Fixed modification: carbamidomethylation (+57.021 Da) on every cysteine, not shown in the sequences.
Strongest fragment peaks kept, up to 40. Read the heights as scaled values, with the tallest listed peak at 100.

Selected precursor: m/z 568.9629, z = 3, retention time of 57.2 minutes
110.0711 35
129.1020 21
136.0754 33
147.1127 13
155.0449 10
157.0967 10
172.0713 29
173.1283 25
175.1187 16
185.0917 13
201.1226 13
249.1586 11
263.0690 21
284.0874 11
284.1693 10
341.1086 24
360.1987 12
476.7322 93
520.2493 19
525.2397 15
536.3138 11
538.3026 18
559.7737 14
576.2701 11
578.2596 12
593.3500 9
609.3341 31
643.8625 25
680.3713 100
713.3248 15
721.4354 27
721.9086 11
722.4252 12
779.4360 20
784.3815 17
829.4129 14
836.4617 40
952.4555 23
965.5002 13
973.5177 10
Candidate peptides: {"M(ox)DGVTVIDHPLVQHK": 0.98}
Modifications: oxidation on M1
Chemical formula: C74H121N21O23S
Precursor error: +0.2 ppm
Bond coverage: 6 of 14
Neutral mass: 1703.867 Da
Peak assignments: [(110.0711, "imm H"), (721.4354, "y6"), (643.8625, "y11++"), (263.0690, "b2"), (129.1020, "y1-H2O"), (147.1127, "y1"), (721.9086, "y13++"), (973.5177, "y8"), (284.1693, "y2")]
Probably mixed in: GNEGVAAYVTR, charge 2, m/z 568.79; its peaks: b2 172.0713, y1 175.1187, y5 609.3341, y6 680.3713, y7 779.4360, y8 836.4617, y9 965.5002

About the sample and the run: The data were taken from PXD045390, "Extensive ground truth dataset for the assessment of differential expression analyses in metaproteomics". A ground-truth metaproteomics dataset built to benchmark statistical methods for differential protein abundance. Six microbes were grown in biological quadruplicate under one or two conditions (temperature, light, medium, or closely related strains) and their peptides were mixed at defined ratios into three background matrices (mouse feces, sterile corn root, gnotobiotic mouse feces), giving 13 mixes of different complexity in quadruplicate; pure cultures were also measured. For digestion, trypsin was used. Fragmentation was carried out by HCD, with Orbitrap Exploris 480 as the instrument.